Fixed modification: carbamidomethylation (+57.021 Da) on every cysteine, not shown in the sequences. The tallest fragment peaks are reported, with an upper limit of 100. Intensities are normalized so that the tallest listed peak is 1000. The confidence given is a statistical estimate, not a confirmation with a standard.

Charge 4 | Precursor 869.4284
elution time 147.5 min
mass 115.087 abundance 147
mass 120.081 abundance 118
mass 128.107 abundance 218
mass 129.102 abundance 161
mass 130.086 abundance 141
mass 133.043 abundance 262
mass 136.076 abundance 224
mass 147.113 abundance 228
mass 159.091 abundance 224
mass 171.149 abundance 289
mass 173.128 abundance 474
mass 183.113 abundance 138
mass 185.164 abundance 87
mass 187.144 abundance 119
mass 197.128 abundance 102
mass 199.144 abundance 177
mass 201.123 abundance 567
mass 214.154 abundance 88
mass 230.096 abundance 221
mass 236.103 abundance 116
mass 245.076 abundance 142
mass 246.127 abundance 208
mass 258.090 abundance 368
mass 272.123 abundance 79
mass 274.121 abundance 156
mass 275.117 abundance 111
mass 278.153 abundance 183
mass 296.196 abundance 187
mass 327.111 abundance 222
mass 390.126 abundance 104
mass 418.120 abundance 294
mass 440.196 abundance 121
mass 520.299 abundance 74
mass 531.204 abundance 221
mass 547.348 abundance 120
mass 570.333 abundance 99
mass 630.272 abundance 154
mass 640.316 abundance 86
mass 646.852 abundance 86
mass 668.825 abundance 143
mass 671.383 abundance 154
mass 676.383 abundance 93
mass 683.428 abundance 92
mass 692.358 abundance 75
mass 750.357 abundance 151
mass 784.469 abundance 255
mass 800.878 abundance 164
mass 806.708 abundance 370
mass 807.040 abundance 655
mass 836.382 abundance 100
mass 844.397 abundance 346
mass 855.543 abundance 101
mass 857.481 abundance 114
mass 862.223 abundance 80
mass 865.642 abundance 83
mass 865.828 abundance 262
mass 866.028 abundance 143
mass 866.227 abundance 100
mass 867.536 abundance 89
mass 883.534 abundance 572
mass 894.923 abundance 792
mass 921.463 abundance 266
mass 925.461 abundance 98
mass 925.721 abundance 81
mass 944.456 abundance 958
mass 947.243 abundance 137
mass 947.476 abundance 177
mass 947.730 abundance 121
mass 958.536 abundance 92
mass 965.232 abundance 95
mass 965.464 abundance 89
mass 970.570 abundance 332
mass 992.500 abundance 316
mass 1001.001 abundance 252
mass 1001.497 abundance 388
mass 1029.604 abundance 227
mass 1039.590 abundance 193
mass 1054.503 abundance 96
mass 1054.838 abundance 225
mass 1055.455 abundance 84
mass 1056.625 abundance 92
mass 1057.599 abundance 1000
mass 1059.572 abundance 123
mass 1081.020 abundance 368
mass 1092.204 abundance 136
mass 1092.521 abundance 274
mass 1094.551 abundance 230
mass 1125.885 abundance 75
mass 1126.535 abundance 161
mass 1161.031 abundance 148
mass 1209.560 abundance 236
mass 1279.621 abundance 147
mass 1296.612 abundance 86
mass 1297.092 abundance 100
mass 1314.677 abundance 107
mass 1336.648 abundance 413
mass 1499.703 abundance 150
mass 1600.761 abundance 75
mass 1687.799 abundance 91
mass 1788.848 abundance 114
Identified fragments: y1 +K at 147.113, y2 +M at 278.153, y4 +RI at 547.348, y5 +E at 676.383, y7 +NM at 921.463, y8 +A at 992.500, y10 +WT at 1279.621, y10^2 at 640.316, y11 +G at 1336.648, y11^2 at 668.825, y12 +Y at 1499.703, y12^2 at 750.357, y13 +T at 1600.761, y13^2 at 800.878, y14 +S at 1687.799, y14^2 at 844.397, y15 +T at 1788.848, y15^2 at 894.923, y16^2 +V at 944.456, y17^2 +I at 1001.001, y18^2 +C at 1081.020, y19^2 +C at 1161.031, y20^2 +P at 1209.560, y20^3 at 806.708, y27^3 at 1054.503, y28^3 +I at 1092.204, y29^3 +T at 1125.885, b2 +VT at 201.123, b6 at 671.383, b7 +L at 784.469, b8 +V at 883.534, b9 +S at 970.570, b10 +S at 1057.599, b12 +PC at 1314.677, y1-H2O at 129.102, y1-NH3 at 130.086, b2-H2O at 183.113, b3-H2O at 296.196, b10-H2O at 1039.590, b10-H2O^2 at 520.299, a2 at 173.128, a8 at 855.543, a10 at 1029.604, int PC-CO at 230.096, int CI-CO at 246.127, int PC at 258.090, int SSP at 272.123, int CI at 274.121, int PCC at 418.120, int PCCI at 531.204, int PCCIV at 630.272, imm C(cam) at 133.043, imm Y at 136.076, imm W at 159.091, y20^3 isotope at 807.040, y17^2 isotope at 1001.497, y27^3 isotope at 1054.838
Possible peptides:
1. VTISNRLVSSPCCIVTSTYGWTANMERIMK	firm
Modified residues: only the fixed ones | Elemental formula: C148H244N42O46S4 | Monoisotopic mass: 3473.6928 Da | Precursor error: -2.4 ppm | Share of listed intensity explained: 73% | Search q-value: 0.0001 | From protein: Heat shock protein HSP 90-beta (HSP90AB1, P08238) | Protein positions: 578-607 | Taxon: Homo sapiens | Order not fixed by the main ion series: S4-R6, W21-T22, N24-M25, R27-I28

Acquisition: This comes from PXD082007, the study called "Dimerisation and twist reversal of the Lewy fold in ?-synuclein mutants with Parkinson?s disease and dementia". Species: Homo sapiens. The sample: material: brain; extract: sarkosyl-insoluble fraction; method: label-free LC-MS/MS, Q Exactive Plus. The sample was digested using trypsin. Tandem mass spectra were obtained by HCD.